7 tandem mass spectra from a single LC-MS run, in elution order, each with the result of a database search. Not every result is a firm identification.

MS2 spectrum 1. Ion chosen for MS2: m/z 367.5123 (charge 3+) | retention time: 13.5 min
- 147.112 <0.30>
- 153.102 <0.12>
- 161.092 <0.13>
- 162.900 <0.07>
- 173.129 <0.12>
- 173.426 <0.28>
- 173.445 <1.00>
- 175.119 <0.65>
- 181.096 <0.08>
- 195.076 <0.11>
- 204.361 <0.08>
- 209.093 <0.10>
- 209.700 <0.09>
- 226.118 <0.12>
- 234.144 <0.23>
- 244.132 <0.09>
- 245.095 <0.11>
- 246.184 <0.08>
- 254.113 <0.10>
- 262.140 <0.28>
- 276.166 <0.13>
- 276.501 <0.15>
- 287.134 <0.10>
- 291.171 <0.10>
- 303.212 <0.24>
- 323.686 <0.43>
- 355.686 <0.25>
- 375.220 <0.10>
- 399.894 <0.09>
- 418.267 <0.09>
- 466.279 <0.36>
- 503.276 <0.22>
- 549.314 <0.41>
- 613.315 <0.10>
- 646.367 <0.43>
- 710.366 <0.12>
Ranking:
  M(+15.99)DKPM(+15.99)YKR (prob. 85%)
Bond coverage: 5 of 7
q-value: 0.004
Ions assigned:
- 147.112 <0.30> <n/a>
- 153.102 <0.12> <n/a>
- 161.092 <0.13> <n/a>
- 162.900 <0.07> <n/a>
- 173.129 <0.12> <n/a>
- 173.426 <0.28> <n/a>
- 173.445 <1.00> <n/a>
- 175.119 <0.65> <y(1)>
- 181.096 <0.08> <n/a>
- 195.076 <0.11> <n/a>
- 204.361 <0.08> <n/a>
- 209.093 <0.10> <n/a>
- 209.700 <0.09> <n/a>
- 226.118 <0.12> <n/a>
- 234.144 <0.23> <n/a>
- 244.132 <0.09> <n/a>
- 245.095 <0.11> <n/a>
- 246.184 <0.08> <n/a>
- 254.113 <0.10> <n/a>
- 262.140 <0.28> <n/a>
- 276.166 <0.13> <n/a>
- 276.501 <0.15> <n/a>
- 287.134 <0.10> <n/a>
- 291.171 <0.10> <n/a>
- 303.212 <0.24> <y(2)>
- 323.686 <0.43> <y(5)-CH4SO 2+>
- 355.686 <0.25> <y(5) 2+>
- 375.220 <0.10> <n/a>
- 399.894 <0.09> <n/a>
- 418.267 <0.09> <n/a>
- 466.279 <0.36> <y(3)>
- 503.276 <0.22> <n/a>
- 549.314 <0.41> <y(4)-CH4SO>
- 613.315 <0.10> <y(4)>
- 646.367 <0.43> <y(5)-CH4SO>
- 710.366 <0.12> <y(5)>

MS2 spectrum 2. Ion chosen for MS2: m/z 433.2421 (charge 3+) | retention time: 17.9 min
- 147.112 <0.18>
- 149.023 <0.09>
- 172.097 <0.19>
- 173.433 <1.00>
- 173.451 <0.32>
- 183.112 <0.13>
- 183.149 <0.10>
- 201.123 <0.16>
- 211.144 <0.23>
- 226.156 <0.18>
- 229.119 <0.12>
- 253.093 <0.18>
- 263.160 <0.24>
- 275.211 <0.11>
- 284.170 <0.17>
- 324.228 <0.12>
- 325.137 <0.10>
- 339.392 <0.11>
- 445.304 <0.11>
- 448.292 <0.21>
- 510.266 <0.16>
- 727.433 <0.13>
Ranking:
  EVVENPNAAVKK (prob. 75%)
Ions assigned:
- 147.112 <0.18> <y(1)>
- 149.023 <0.09> <n/a>
- 172.097 <0.19> <n/a>
- 173.433 <1.00> <n/a>
- 173.451 <0.32> <n/a>
- 183.112 <0.13> <n/a>
- 183.149 <0.10> <n/a>
- 201.123 <0.16> <a(2)>
- 211.144 <0.23> <n/a>
- 226.156 <0.18> <n/a>
- 229.119 <0.12> <b(2)>
- 253.093 <0.18> <n/a>
- 263.160 <0.24> <n/a>
- 275.211 <0.11> <y(2)>
- 284.170 <0.17> <n/a>
- 324.228 <0.12> <n/a>
- 325.137 <0.10> <n/a>
- 339.392 <0.11> <n/a>
- 445.304 <0.11> <n/a>
- 448.292 <0.21> <n/a>
- 510.266 <0.16> <n/a>
- 727.433 <0.13> <y(7)>

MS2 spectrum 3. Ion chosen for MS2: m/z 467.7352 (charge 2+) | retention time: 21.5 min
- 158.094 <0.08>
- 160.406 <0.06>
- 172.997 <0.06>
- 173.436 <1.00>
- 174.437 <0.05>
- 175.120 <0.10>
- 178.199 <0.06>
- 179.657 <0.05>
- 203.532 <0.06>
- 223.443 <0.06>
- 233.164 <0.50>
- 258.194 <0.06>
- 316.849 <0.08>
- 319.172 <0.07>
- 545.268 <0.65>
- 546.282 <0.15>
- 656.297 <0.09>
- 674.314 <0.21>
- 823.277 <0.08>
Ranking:
  FIEPESGR (prob. 90%)
Bond coverage: 4 of 7
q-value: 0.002
Ions assigned:
- 158.094 <0.08> <y(1)-NH3>
- 160.406 <0.06> <n/a>
- 172.997 <0.06> <n/a>
- 173.436 <1.00> <n/a>
- 174.437 <0.05> <n/a>
- 175.120 <0.10> <y(1)>
- 178.199 <0.06> <n/a>
- 179.657 <0.05> <n/a>
- 203.532 <0.06> <n/a>
- 223.443 <0.06> <n/a>
- 233.164 <0.50> <a(2)>
- 258.194 <0.06> <n/a>
- 316.849 <0.08> <n/a>
- 319.172 <0.07> <y(3)>
- 545.268 <0.65> <y(5)>
- 546.282 <0.15> <n/a>
- 656.297 <0.09> <y(6)-H2O>
- 674.314 <0.21> <y(6)>
- 823.277 <0.08> <n/a>

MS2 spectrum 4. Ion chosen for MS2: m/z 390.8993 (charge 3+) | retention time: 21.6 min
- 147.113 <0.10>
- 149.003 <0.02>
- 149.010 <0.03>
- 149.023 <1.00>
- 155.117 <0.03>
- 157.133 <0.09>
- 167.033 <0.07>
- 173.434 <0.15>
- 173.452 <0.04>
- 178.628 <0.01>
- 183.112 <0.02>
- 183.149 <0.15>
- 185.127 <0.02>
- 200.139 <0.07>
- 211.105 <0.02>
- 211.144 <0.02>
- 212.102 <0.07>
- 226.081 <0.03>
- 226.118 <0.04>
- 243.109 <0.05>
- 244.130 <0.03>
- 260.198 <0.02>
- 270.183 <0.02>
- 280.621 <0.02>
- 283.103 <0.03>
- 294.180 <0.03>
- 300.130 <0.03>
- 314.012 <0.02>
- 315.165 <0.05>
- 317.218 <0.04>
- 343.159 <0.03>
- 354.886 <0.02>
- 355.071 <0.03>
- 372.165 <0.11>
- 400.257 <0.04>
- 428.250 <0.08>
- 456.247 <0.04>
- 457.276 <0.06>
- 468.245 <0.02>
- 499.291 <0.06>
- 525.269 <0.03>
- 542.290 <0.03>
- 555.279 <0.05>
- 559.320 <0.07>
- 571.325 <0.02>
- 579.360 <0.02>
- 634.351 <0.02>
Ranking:
  EKLQNQLGIK (prob. 55%)
Ions assigned:
- 147.113 <0.10> <y(1)>
- 149.003 <0.02> <n/a>
- 149.010 <0.03> <n/a>
- 149.023 <1.00> <n/a>
- 155.117 <0.03> <n/a>
- 157.133 <0.09> <n/a>
- 167.033 <0.07> <n/a>
- 173.434 <0.15> <n/a>
- 173.452 <0.04> <n/a>
- 178.628 <0.01> <n/a>
- 183.112 <0.02> <n/a>
- 183.149 <0.15> <n/a>
- 185.127 <0.02> <n/a>
- 200.139 <0.07> <n/a>
- 211.105 <0.02> <n/a>
- 211.144 <0.02> <n/a>
- 212.102 <0.07> <n/a>
- 226.081 <0.03> <n/a>
- 226.118 <0.04> <n/a>
- 243.109 <0.05> <n/a>
- 244.130 <0.03> <n/a>
- 260.198 <0.02> <y(2)>
- 270.183 <0.02> <n/a>
- 280.621 <0.02> <n/a>
- 283.103 <0.03> <n/a>
- 294.180 <0.03> <n/a>
- 300.130 <0.03> <n/a>
- 314.012 <0.02> <n/a>
- 315.165 <0.05> <n/a>
- 317.218 <0.04> <y(3)>
- 343.159 <0.03> <n/a>
- 354.886 <0.02> <n/a>
- 355.071 <0.03> <n/a>
- 372.165 <0.11> <n/a>
- 400.257 <0.04> <n/a>
- 428.250 <0.08> <n/a>
- 456.247 <0.04> <b(8) 2+>
- 457.276 <0.06> <y(8) 2+>
- 468.245 <0.02> <n/a>
- 499.291 <0.06> <b(4)>
- 525.269 <0.03> <n/a>
- 542.290 <0.03> <n/a>
- 555.279 <0.05> <n/a>
- 559.320 <0.07> <n/a>
- 571.325 <0.02> <n/a>
- 579.360 <0.02> <n/a>
- 634.351 <0.02> <n/a>

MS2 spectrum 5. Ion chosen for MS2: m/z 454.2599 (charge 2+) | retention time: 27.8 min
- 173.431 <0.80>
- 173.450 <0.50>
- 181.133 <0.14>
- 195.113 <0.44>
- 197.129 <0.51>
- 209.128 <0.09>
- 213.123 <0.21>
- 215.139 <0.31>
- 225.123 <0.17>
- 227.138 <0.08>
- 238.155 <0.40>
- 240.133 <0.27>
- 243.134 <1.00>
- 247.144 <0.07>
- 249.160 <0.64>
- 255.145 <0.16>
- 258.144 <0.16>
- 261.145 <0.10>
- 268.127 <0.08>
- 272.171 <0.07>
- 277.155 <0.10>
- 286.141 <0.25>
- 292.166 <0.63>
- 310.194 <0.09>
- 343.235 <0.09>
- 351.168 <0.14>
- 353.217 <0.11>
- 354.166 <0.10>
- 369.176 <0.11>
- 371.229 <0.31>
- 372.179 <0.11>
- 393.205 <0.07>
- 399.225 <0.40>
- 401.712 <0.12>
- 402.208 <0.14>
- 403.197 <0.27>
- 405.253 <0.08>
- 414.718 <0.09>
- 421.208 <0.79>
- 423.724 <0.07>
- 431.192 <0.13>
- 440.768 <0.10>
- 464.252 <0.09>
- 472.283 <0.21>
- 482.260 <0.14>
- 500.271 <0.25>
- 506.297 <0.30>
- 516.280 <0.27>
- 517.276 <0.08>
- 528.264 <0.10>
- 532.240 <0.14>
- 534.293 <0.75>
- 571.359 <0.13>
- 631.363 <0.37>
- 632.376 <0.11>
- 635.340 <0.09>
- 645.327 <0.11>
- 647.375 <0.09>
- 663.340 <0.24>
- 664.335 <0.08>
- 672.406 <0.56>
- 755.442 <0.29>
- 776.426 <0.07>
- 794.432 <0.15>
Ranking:
  IYKEIEI (prob. 90%)
Bond coverage: 6 of 6
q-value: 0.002
Ions assigned:
- 173.431 <0.80> <n/a>
- 173.450 <0.50> <n/a>
- 181.133 <0.14> <n/a>
- 195.113 <0.44> <n/a>
- 197.129 <0.51> <n/a>
- 209.128 <0.09> <n/a>
- 213.123 <0.21> <n/a>
- 215.139 <0.31> <n/a>
- 225.123 <0.17> <n/a>
- 227.138 <0.08> <n/a>
- 238.155 <0.40> <n/a>
- 240.133 <0.27> <n/a>
- 243.134 <1.00> <y(2)-H2O>
- 247.144 <0.07> <n/a>
- 249.160 <0.64> <a(2)>
- 255.145 <0.16> <n/a>
- 258.144 <0.16> <n/a>
- 261.145 <0.10> <y(2)>
- 268.127 <0.08> <n/a>
- 272.171 <0.07> <n/a>
- 277.155 <0.10> <b(2)>
- 286.141 <0.25> <n/a>
- 292.166 <0.63> <n/a>
- 310.194 <0.09> <n/a>
- 343.235 <0.09> <n/a>
- 351.168 <0.14> <n/a>
- 353.217 <0.11> <KEI-H2O internal>
- 354.166 <0.10> <EIE-H2O internal>
- 369.176 <0.11> <n/a>
- 371.229 <0.31> <KEI internal>
- 372.179 <0.11> <EIE internal>
- 393.205 <0.07> <n/a>
- 399.225 <0.40> <n/a>
- 401.712 <0.12> <n/a>
- 402.208 <0.14> <n/a>
- 403.197 <0.27> <YKE-H2O internal>
- 405.253 <0.08> <b(3)>
- 414.718 <0.09> <n/a>
- 421.208 <0.79> <YKE internal>
- 423.724 <0.07> <n/a>
- 431.192 <0.13> <n/a>
- 440.768 <0.10> <n/a>
- 464.252 <0.09> <n/a>
- 472.283 <0.21> <n/a>
- 482.260 <0.14> <n/a>
- 500.271 <0.25> <KEIE internal>
- 506.297 <0.30> <a(4)>
- 516.280 <0.27> <b(4)-H2O>
- 517.276 <0.08> <b(4)-NH3>
- 528.264 <0.10> <n/a>
- 532.240 <0.14> <n/a>
- 534.293 <0.75> <b(4)>
- 571.359 <0.13> <n/a>
- 631.363 <0.37> <y(5)>
- 632.376 <0.11> <n/a>
- 635.340 <0.09> <n/a>
- 645.327 <0.11> <n/a>
- 647.375 <0.09> <b(5)>
- 663.340 <0.24> <n/a>
- 664.335 <0.08> <n/a>
- 672.406 <0.56> <n/a>
- 755.442 <0.29> <n/a>
- 776.426 <0.07> <b(6)>
- 794.432 <0.15> <y(6)>

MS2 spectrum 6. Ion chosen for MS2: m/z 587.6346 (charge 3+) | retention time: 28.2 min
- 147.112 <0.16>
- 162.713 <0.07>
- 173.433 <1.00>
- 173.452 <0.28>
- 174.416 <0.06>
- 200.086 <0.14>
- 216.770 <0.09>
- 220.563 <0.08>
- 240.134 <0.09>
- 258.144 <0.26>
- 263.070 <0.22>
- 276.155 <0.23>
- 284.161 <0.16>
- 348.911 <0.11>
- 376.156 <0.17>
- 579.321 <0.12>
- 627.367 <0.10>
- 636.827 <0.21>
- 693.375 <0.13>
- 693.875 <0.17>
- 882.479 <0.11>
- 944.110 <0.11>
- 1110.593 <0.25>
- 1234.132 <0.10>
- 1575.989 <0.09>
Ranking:
  M(+15.99)DIIDNLRVQGVDEK (prob. 90%)
Bond coverage: 6 of 14
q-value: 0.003
Ions assigned:
- 147.112 <0.16> <y(1)>
- 162.713 <0.07> <n/a>
- 173.433 <1.00> <n/a>
- 173.452 <0.28> <n/a>
- 174.416 <0.06> <n/a>
- 200.086 <0.14> <n/a>
- 216.770 <0.09> <n/a>
- 220.563 <0.08> <n/a>
- 240.134 <0.09> <n/a>
- 258.144 <0.26> <y(2)-H2O>
- 263.070 <0.22> <b(2)>
- 276.155 <0.23> <y(2)>
- 284.161 <0.16> <n/a>
- 348.911 <0.11> <n/a>
- 376.156 <0.17> <b(3)>
- 579.321 <0.12> <y(10) 2+>
- 627.367 <0.10> <n/a>
- 636.827 <0.21> <y(11) 2+>
- 693.375 <0.13> <y(12) 2+>
- 693.875 <0.17> <y(12) 2+ isotope>
- 882.479 <0.11> <n/a>
- 944.110 <0.11> <n/a>
- 1110.593 <0.25> <n/a>
- 1234.132 <0.10> <n/a>
- 1575.989 <0.09> <n/a>

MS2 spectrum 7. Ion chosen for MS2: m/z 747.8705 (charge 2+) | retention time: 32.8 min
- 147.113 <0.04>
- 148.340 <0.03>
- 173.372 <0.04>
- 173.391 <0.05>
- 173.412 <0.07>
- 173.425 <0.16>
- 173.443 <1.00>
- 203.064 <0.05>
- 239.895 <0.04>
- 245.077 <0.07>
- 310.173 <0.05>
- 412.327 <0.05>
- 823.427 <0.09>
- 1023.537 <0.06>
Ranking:
  EDLNSIEEALAYK (prob. 90%)
Bond coverage: 5 of 12
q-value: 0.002
Ions assigned:
- 147.113 <0.04> <y(1)>
- 148.340 <0.03> <n/a>
- 173.372 <0.04> <n/a>
- 173.391 <0.05> <n/a>
- 173.412 <0.07> <n/a>
- 173.425 <0.16> <n/a>
- 173.443 <1.00> <n/a>
- 203.064 <0.05> <n/a>
- 239.895 <0.04> <n/a>
- 245.077 <0.07> <b(2)>
- 310.173 <0.05> <y(2)>
- 412.327 <0.05> <n/a>
- 823.427 <0.09> <y(7)>
- 1023.537 <0.06> <y(9)>

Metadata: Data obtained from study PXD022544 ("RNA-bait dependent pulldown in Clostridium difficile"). Derived from Clostridioides difficile 630. RNA-binding proteins of Clostridium difficile strain 630 were captured from cell lysate with biotinylated bait RNAs on streptavidin beads and identified by mass spectrometry. Bait RNAs coupled to adaptor-biotin streptavidin Dynabeads M-270; lysate applied, washed, eluted with LDS sample buffer; LC-MS/MS on Orbitrap Fusion. Sample details: strain: 630; material: cell lysate; extract: RNA-bait pull-down eluate (streptavidin beads). The digesting enzyme was trypsin. MS/MS on Orbitrap Fusion, fragmentation by HCD.